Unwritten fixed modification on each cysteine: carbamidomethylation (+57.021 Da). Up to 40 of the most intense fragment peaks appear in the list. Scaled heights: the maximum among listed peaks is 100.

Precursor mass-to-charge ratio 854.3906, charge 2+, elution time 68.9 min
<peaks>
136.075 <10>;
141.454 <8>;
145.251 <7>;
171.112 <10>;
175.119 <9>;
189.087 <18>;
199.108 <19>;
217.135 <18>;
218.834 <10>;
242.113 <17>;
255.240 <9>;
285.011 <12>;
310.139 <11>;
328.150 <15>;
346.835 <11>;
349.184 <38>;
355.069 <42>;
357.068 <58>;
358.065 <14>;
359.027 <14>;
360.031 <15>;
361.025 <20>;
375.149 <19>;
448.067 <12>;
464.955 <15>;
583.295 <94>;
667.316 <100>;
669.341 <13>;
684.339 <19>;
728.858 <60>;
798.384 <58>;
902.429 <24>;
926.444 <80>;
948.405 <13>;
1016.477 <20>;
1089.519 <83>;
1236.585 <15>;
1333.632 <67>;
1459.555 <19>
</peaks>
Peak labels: 667.316 is y11^2; 583.295 is y5; 1089.519 is y9; 926.444 is y8; 1333.632 is y11; 798.384 is y7; 349.184 is y3; 375.149 is b4; 199.108 is internal TP; 684.339 is y6; 189.087 is b2; 242.113 is b3-H2O; 1236.585 is y10; 171.112 is internal TP-CO; 136.075 is imm. Y; 175.119 is y1
Candidates, best first:
  TSADPFYQNTPHSSR (confidence 0.99)
Molecular formula: C73H106N22O26
Backbone bonds with an ion: 10 of 14
From protein: Stabilizer of axonemal microtubules 4 (SAXO4, Q7Z5V6)
Position in protein: 406-420
Measured neutral mass: 1706.767 Da
Residues the ladder does not order: T1-S2, A3-D4, P11-H12

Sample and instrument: The sample was prepared from Homo sapiens. How were the ions fragmented? By HCD.